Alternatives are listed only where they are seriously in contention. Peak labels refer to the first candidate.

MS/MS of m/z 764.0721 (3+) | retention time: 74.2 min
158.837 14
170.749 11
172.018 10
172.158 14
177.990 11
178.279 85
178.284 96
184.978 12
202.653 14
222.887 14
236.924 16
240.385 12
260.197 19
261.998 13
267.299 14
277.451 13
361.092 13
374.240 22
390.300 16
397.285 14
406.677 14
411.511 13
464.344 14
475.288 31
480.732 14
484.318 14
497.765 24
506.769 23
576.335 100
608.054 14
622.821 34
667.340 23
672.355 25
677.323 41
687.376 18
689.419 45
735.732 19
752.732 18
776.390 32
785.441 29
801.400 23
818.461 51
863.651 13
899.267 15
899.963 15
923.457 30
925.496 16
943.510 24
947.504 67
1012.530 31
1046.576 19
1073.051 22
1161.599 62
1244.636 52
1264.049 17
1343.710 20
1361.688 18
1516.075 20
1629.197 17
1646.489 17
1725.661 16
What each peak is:
260.20	y2
374.24	y3
475.29	y4
506.77	b10-18(2+)
576.34	y5
622.82	b12(2+)
672.36	b13(2+)
689.42	y6
785.44	b7
801.40	b15(2+)
818.46	y7
925.50	b9-18
943.51	b9
947.50	y8
1012.53	b10-18
1046.58	y9
1073.05	y20-17(2+)
1161.60	y10
1244.64	b12
1343.71	b13
Match: KSIDEIVASSVDVEEITTNLK
How sure: 0.99
Could also be: nothing close
Precursor mass error: -0.3 ppm; Matched intensity: 46%; Backbone bonds with an ion: 11 of 20; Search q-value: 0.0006; Species: Bacillus subtilis

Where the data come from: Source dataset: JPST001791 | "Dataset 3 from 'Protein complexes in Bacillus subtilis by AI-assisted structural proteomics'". Organism(s): Bacillus subtilis subsp. subtilis str. 168. Sample conditions: strain: 168; material: cells, soluble proteome; treatment: in-cell crosslinking with DSSO; extract: crosslinked peptides enriched by cation exchange and size exclusion chromatography. Proteins were proteolysed with trypsin. Spectra from Orbitrap Fusion Lumos.